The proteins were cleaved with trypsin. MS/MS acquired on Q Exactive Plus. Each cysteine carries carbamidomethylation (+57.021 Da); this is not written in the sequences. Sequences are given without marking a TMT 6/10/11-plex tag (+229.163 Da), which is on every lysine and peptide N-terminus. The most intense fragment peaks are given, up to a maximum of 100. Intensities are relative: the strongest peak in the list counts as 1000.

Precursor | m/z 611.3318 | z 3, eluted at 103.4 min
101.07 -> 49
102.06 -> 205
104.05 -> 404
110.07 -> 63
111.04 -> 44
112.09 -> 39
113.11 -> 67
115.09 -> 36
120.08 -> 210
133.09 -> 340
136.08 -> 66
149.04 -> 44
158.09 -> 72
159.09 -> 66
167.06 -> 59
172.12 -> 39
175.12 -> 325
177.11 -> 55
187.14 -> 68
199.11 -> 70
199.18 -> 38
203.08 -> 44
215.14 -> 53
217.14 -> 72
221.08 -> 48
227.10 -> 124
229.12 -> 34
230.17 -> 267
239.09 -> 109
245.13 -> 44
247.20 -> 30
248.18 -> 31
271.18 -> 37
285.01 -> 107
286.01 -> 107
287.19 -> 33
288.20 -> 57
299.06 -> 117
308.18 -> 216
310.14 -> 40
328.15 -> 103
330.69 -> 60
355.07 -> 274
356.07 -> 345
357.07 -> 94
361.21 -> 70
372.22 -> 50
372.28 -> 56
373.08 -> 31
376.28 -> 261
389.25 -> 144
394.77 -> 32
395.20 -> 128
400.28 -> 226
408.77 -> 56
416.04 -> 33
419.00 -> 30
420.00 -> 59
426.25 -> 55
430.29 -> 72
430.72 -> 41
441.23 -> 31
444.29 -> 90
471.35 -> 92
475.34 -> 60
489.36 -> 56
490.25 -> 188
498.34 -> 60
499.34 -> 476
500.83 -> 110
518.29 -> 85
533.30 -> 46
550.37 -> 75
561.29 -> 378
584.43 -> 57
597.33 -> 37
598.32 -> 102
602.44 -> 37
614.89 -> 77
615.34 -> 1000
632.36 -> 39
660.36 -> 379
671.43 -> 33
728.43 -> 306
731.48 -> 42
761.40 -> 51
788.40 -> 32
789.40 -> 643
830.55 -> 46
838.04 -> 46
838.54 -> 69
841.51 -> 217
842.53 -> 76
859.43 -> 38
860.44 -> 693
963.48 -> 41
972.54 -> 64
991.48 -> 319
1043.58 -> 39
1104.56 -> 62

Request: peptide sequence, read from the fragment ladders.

Precursor m/z 611.3318 at 3+ works out to 1830.974 Da neutral mass.

y series, C-terminal end first, starting from the mass of water plus a proton (19.018):
y1 175.12: +156.10 = R
y2 288.20: +113.08 = L/I
y3 389.25: +101.05 = T
y4 518.29: +129.04 = E
y5 615.34: +97.05 = P
y6 728.43: +113.09 = L/I
y7 841.51: +113.08 = L/I
Final y -> MH+: 990.47 = unidentified residues

b ladder (N-terminus first), start = proton (1.007):
b1 361.21: +360.20 = M with the terminal +229.16
b2 490.25: +129.04 = E
b3 561.29: +71.04 = A
b4 660.36: +99.07 = V
b5 789.40: +129.04 = E
b6 860.44: +71.04 = A
b7 991.48: +131.04 = M
b8 1104.56: +113.08 = L/I

MEAVEAMLLPETLR is the matched peptide, and its calculated mass is 1830.979 Da. Telling L from I takes more than these masses.

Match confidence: 0.99
Identified fragments: y5 (615.34); b6 (860.44); b5 (789.40); immonium M (104.05); b4 (660.36); b3 (561.29); y1 (175.12); b7 (991.48); y6 (728.43); intact tag (230.17); y7 (841.51); y5²⁺ (308.18); immonium E (102.06); b2 (490.25); y3 (389.25); int. PE (227.10); int. PET (328.15); y5-NH3 (598.32); y4 (518.29); y1-NH3 (158.09); int. ML-CO (217.14); int. PE-CO (199.11); b1 (361.21); int. TL-CO (187.14); b8 (1104.56); y2 (288.20); int. TL (215.14); a5 (761.40); y3-NH3 (372.22); a3 (533.30); int. AM (203.08); int. ML (245.13); a7 (963.48); int. PET-H2O (310.14); immonium R-NH3 (112.09); a4 (632.36); y2-NH3 (271.18); y5-H2O (597.33); int. VE (229.12); int. LPET (441.23)